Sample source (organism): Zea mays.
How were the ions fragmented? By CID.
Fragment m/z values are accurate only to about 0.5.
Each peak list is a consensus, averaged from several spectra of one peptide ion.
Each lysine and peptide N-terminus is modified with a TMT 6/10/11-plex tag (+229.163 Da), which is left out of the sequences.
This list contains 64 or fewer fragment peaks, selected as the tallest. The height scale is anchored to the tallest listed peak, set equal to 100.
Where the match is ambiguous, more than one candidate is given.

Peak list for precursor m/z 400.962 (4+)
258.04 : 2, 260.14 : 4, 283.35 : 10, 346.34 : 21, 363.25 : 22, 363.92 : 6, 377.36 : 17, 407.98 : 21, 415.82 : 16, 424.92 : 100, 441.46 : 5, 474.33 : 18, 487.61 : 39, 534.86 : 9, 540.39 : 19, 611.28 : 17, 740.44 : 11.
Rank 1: DEHQHWYK
Confidence: 90%
Theoretical neutral mass: 1599.8200 Da | Explained intensity: 17% | Bonds covered: 3 of 7 | Residues the ladder does not order: D1-E2, Q4-H5, W6-K8
Peaks accounted for: y3²⁺ = 363.25; b2 = 474.33; b3 = 611.28